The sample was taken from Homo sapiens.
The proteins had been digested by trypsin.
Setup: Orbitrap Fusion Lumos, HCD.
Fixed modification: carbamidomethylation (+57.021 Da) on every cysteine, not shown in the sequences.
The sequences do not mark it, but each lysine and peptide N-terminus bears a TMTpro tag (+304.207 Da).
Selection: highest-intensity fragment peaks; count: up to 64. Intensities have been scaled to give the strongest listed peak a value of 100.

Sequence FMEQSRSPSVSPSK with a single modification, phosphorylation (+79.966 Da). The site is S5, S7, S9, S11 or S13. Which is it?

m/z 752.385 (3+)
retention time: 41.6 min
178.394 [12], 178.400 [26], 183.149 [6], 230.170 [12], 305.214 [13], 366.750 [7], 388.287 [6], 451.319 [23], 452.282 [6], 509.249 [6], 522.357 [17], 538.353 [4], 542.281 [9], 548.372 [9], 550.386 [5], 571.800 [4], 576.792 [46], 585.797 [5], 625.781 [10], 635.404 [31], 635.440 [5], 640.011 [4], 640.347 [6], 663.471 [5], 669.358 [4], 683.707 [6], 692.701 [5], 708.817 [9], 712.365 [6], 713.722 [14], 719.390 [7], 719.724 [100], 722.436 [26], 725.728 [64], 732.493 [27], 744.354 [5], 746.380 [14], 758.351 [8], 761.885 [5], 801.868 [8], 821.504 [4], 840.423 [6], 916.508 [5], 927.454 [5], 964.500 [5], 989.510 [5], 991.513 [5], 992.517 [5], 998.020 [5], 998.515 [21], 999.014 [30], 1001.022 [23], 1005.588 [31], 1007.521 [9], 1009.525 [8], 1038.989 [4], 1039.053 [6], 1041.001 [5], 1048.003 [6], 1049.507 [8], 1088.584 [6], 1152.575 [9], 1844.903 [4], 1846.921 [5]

For b6 2+ at 542.281 and b5 at 927.454, S7 gives a match and placement on S5 gives none. A modification at S7 accounts for b7 2+ at 625.781 and y7 at 1005.588, whereas one at S9 does not. S7 fits b7 2+ at 625.781, y4 at 722.436 and y7 at 1005.588; the alternative, S11, fails to. The modification lies on S7, hence FMEQSRS(ph)PSVSPSK.

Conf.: very high, 99%
Peak assignments: 719.724 -> precursor-H3PO4 3+, 576.792 -> b7-H3PO4 2+, 635.404 -> y3, 1005.588 -> y7, 722.436 -> y4, 451.319 -> y1, 746.380 -> precursor-H2O 3+, 305.214 -> whole tag, 625.781 -> b7 2+, 708.817 -> b9-H2O 2+, 542.281 -> b6 2+, 1152.575 -> b7-H3PO4, 801.868 -> b11-H2O 2+, 758.351 -> b10-H2O 2+, 712.365 -> b3, 840.423 -> b4, 452.282 -> b1, 761.885 -> b11-H3PO4 2+, 927.454 -> b5, 538.353 -> y2, 821.504 -> y5